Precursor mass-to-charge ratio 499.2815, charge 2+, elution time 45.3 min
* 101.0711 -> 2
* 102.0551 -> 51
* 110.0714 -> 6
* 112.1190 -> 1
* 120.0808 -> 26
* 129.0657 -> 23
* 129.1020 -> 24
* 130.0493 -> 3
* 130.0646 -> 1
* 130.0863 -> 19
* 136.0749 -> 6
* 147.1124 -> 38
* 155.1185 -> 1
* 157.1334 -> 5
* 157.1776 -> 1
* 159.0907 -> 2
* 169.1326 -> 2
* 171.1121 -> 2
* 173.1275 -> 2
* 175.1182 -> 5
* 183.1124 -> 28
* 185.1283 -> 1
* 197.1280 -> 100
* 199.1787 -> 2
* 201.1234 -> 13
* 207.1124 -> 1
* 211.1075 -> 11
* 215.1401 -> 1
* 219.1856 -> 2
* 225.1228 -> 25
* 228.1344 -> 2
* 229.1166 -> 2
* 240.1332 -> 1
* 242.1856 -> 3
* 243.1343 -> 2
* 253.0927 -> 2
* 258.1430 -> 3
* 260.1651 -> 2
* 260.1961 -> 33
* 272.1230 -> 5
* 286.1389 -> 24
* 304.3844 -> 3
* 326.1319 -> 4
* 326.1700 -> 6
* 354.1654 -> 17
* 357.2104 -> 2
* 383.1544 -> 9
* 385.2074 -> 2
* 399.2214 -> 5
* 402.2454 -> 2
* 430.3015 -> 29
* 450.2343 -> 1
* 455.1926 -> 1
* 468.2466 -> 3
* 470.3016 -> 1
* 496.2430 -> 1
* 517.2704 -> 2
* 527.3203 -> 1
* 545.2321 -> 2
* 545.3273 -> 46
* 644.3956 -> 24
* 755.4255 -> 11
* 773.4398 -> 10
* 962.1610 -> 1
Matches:
1. (pyro)-QIEVDGLLK [99%]
Modified residues: cyclisation to pyroglutamate on the N-terminus
Chemical formula: C45H76N10O15
Error: -0.7 ppm
Bond coverage: 6 of 8
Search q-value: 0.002
What each peak is: 147.1124 y1, 260.1961 y2, 430.3015 y4, 545.3273 y5, 644.3956 y6, 773.4398 y7, 225.1228 b2, 354.1654 b3, 129.1020 y1-H2O, 130.0863 y1-NH3, 242.1856 y2-H2O, 527.3203 y5-H2O, 755.4255 y7-H2O, 207.1124 b2-H2O, 197.1280 a2, 326.1700 a3, 171.1121 GL internal, 201.1234 EV-CO internal, 211.1075 EV-H2O internal, 215.1401 IE-CO internal, 229.1166 EV internal, 243.1343 IE internal, 272.1230 VDG internal, 286.1389 DGL internal, 385.2074 VDGL internal, 399.2214 DGLL internal, 101.0711 immonium Q, 102.0551 immonium E

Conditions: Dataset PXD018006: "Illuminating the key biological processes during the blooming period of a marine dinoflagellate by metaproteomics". Biological source: Prorocentrum donghaiense. The sample: material: cells (field phytoplankton); setting: coastal sea, dinoflagellate bloom area; extract: tryptic peptides, high-pH reversed-phase fraction. Proteins were digested with trypsin. Spectra from Q Exactive HF, fragmentation method HCD.